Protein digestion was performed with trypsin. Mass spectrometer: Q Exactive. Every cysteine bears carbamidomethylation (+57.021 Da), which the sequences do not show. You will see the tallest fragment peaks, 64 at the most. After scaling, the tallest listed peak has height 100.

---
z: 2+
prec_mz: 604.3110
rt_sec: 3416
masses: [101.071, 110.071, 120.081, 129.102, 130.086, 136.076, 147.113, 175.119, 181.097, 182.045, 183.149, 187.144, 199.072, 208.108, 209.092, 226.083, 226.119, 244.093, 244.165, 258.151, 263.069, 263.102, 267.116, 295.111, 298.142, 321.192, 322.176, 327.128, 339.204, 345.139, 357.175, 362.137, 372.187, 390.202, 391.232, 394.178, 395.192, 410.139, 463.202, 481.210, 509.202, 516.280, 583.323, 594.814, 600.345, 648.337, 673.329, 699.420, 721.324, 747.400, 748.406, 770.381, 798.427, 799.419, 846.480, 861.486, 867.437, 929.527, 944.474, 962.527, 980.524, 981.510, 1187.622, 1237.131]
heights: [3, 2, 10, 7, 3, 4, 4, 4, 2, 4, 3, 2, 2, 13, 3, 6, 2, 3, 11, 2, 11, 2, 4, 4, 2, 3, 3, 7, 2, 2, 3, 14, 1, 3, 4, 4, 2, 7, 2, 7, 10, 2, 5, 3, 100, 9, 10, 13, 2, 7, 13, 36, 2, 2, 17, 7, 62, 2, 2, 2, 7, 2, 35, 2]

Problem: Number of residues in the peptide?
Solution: Residue count: 10.

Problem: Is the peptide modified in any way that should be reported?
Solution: Yes, the peptide bears oxidation on M3.

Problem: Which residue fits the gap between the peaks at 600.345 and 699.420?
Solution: Spacing 99.075 -> valine (V), residue mass 99.068.

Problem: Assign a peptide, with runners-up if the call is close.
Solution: {"VDM[Oxidation]FVPLSQR": "confident, 99%"}

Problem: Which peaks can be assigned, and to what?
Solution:
- imm. Q, 101.071
- imm. F, 120.081
- y1, 175.119
- b3, 362.137
- y3, 390.202
- int. M[Oxidation]FV, 394.178
- int. DM[Oxidation]F, 410.139
- a4, 481.210
- b4, 509.202
- y5-NH3, 583.323
- y5, 600.345
- y6, 699.420
- y7, 846.480
Looks chimeric with: ENTLVEQFPK, charge 2, m/z 602.81; its peaks: y1 147.113, b2 244.093, y2 244.165, b3 345.139, y3 391.232, y5 648.337, y6 747.400